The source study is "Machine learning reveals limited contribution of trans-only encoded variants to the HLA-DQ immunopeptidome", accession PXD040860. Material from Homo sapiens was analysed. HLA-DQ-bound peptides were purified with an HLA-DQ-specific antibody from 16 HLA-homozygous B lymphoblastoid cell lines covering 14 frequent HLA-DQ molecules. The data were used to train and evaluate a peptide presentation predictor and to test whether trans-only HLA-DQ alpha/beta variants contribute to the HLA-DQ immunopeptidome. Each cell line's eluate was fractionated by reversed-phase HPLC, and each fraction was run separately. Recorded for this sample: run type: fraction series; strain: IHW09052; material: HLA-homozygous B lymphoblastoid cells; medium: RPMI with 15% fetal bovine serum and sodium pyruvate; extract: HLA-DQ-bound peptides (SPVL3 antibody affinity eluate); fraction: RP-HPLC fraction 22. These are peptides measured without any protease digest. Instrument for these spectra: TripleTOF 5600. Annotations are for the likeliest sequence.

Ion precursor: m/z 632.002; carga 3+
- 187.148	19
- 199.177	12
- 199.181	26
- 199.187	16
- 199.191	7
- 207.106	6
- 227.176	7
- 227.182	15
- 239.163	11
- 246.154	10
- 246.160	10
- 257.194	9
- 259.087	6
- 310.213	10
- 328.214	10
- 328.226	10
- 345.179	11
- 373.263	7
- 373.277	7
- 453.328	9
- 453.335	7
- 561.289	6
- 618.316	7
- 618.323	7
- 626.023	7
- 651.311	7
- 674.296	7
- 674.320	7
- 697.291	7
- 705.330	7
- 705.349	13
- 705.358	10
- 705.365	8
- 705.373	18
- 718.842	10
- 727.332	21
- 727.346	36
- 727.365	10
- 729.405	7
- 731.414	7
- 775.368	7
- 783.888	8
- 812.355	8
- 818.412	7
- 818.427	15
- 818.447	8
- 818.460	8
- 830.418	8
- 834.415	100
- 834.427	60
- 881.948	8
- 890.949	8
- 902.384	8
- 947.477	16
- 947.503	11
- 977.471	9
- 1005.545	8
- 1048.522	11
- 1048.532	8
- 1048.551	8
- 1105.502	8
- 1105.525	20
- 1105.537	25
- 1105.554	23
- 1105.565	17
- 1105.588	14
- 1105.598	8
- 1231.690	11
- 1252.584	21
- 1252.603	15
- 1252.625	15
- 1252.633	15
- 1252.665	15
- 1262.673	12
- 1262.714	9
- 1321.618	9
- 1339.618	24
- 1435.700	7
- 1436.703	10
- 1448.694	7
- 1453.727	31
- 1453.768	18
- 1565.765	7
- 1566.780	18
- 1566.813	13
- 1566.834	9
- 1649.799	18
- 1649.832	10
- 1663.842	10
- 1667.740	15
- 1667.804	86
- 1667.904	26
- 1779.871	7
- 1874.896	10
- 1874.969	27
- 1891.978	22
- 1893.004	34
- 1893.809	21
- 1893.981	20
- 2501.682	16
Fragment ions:
246.15  y2 +RA
618.32  y5 +KED
705.35  y6 +S
818.43  y7 +L
947.48  y8 +E
1048.52  y9 +T
1105.55  y10 +G
1252.63  y11 +F
727.35  y13++ +NS
1566.78  y14 +I
783.89  y14++
1667.80  y15 +T
834.42  y15++
890.95  y16++ +I
227.18  b2 +II
328.23  b3 +T
947.50  b9
1321.62  y12-H2O
1435.70  y13-H2O
718.84  y13-NH3++
775.37  y14-NH3++
1649.80  y15-H2O
881.95  y16-H2O++
310.21  b3-H2O
199.18  a2
1893.98  parent
1436.70  y13-H2O isotope
Candidates, best first: {"IITINSFGTELSKEDRA": "secure, 99%"}
Explained intensity: 36%
From protein: V-type proton ATPase subunit d 1 (ATP6V0D1, P61421)
Organism: Homo sapiens